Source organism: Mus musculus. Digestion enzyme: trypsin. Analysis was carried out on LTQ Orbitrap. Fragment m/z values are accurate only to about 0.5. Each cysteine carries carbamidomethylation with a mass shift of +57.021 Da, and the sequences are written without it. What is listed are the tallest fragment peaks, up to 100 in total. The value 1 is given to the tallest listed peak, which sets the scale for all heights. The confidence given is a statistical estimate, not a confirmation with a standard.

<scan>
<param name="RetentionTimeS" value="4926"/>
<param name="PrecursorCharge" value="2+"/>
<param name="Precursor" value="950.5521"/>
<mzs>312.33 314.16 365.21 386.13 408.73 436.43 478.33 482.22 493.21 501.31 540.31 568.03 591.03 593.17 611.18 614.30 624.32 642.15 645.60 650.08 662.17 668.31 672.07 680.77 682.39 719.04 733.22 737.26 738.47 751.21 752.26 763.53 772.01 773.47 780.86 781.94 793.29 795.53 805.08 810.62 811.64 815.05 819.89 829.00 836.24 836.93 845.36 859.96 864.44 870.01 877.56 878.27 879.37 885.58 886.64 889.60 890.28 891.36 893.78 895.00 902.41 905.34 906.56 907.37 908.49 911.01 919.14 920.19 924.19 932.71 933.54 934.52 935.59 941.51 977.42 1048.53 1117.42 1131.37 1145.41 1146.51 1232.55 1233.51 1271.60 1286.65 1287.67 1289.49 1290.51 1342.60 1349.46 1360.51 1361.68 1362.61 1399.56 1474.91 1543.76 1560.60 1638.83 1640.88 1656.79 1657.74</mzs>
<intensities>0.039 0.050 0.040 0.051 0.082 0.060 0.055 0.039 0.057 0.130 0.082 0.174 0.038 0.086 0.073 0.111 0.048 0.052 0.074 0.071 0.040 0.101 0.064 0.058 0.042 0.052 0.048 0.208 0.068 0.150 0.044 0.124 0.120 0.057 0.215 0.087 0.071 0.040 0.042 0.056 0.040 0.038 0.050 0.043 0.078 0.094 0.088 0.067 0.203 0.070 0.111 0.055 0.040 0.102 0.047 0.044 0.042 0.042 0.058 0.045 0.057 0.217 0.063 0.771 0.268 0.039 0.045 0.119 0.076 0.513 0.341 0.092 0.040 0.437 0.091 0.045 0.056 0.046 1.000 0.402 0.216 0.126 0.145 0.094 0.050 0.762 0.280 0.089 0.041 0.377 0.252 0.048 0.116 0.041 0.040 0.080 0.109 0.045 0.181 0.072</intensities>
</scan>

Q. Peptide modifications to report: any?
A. None to report.

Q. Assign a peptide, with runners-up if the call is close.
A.
  LPESLAGSPALLHLGSLPK, almost certain, 99%

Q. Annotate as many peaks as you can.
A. 501.31 (y5) | 540.31 (b5) | 593.17 (b6-H2O) | 611.18 (b6) | 614.30 (y6) | 650.08 (b7-H2O) | 668.31 (b7) | 680.77 (y14^2) | 733.22 (y7-H2O) | 737.26 (b8-H2O or y15^2) | 751.21 (y7) | 752.26 (y7 isotope) | 780.86 (y16^2) | 845.36 (y17^2) | 864.44 (y8) | 877.56 (b18^2) | 893.78 (y18^2) | 905.34 (b10-H2O) | 941.51 (p-H2O^2) | 977.42 (y9) | 1048.53 (y10) | 1131.37 (b12-H2O) | 1145.41 (y11) | 1146.51 (y11 isotope) | 1232.55 (y12) | 1233.51 (y12 isotope) | 1271.60 (y13-H2O) | 1286.65 (b13) | 1287.67 (b13 isotope) | 1289.49 (y13) | 1290.51 (y13 isotope) | 1342.60 (y14-H2O) | 1360.51 (y14) | 1361.68 (y14 isotope) | 1399.56 (b14) | 1560.60 (y16) | 1638.83 (b17-H2O) | 1656.79 (b17) | 1657.74 (b17 isotope)

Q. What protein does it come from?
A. Laminin subunit alpha-5 (Lama5, Q61001), residues 3629 to 3647 (shared; other genes: 1).